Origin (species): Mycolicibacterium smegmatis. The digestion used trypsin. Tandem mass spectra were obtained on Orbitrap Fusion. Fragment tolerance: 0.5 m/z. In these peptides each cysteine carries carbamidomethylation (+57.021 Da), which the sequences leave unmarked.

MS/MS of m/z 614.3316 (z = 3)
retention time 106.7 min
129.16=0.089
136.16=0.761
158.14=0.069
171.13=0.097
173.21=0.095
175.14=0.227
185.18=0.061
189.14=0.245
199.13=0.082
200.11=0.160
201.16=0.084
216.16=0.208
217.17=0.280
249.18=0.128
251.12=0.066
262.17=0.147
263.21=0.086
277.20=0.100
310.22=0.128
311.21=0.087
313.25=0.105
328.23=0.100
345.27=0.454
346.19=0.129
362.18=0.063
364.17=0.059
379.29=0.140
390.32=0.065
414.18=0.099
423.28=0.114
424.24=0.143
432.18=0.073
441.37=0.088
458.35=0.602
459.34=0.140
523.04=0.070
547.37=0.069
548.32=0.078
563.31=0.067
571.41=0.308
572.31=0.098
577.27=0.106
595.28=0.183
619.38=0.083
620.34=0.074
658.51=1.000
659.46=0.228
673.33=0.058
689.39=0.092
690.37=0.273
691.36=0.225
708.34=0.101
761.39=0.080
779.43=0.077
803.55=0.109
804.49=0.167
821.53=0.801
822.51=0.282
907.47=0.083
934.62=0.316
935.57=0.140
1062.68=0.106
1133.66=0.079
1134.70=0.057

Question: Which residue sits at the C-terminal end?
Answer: R = arginine.

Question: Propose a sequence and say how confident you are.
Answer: SESQYLAQLYSIIGIR 99%

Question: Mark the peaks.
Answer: imm. Y 136.16; y1-NH3 158.14; y3^2 173.21; y1 175.14; a2 189.14; b2-H2O 199.13; b2 217.17; y3-NH3 328.23; y3 345.27; b7^2 390.32; b4-H2O 414.18; b4 432.18; y4-NH3 441.37; y4 458.35; y4 iso1 459.34; y9-H2O^2 523.04; y5 571.41; y5 iso1 572.31; b5-H2O 577.27; b5 595.28; y6 658.51; y6 iso1 659.46; b6-H2O 690.37; b6 708.34; b7-H2O 761.39; b7 779.43; y7-H2O 803.55; y7 821.53; y7 iso1 822.51; b8 907.47; y8 934.62; y8 iso1 935.57; y9 1062.68; y10 1133.66; y10 iso1 1134.70

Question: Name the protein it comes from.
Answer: Nuclease (MSMEI_0363, I7G300), residues 182 to 197.